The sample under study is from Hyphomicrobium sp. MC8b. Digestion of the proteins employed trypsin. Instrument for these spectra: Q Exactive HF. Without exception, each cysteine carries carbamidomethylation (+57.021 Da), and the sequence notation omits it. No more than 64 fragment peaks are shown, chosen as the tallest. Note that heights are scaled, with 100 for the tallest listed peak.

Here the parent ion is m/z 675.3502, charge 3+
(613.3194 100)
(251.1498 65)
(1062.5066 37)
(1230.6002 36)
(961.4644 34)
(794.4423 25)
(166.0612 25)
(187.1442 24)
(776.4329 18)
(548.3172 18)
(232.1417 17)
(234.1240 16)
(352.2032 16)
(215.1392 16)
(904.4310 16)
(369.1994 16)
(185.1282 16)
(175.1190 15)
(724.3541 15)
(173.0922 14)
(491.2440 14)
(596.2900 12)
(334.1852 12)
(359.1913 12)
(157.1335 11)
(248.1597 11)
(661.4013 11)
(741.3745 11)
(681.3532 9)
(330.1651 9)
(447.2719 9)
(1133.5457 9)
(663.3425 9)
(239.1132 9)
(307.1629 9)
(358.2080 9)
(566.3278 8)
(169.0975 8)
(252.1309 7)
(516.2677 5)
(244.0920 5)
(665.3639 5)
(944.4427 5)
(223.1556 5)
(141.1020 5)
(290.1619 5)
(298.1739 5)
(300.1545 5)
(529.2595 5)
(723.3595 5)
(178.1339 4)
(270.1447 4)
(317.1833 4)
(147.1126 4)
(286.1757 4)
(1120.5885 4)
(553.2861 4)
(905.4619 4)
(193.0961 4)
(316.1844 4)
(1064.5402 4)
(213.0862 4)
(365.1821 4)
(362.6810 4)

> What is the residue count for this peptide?
Residue count: 18.

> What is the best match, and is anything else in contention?
IHTLTIDPATGYQPFHGR
How sure: 99%

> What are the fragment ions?
int PA-CO at 141.1020, int PA at 169.0975, int AT at 173.0922, y1 at 175.1190, int TL-CO at 187.1442, int DP at 213.0862, int TL at 215.1392, a2 at 223.1556, y2 at 232.1417, int HT at 239.1132, b2 at 251.1498, int PAT at 270.1447, int TLT-H2O at 298.1739, y5^2 at 307.1629, int TLT at 316.1844, int TID at 330.1651, b3-H2O at 334.1852, b3 at 352.2032, y6-NH3^2 at 362.6810, y3 at 369.1994, b4-H2O at 447.2719, y4 at 516.2677, b5-H2O at 548.3172, b5 at 566.3278, y5-NH3 at 596.2900, y5 at 613.3194, b6-H2O at 661.4013, y6-NH3 at 724.3541, y6 at 741.3745, b7-H2O at 776.4329, b7 at 794.4423, y7 at 904.4310, y8-NH3 at 944.4427, y8 at 961.4644, y9 at 1062.5066, b11 at 1120.5885, y10 at 1133.5457, y11 at 1230.6002

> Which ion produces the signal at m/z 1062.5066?
The ion y9 accounts for m/z 1062.5066: the last 9 residues (TGYQPFHGR), charge 1+.

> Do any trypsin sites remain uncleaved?
No missed sites.

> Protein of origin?
Succinate--CoA ligase [ADP-forming] subunit beta (sucC, A0A1I7NSH0, Hyphomicrobium facile), residues 154 to 171 (other genes whose proteins hold it: 1).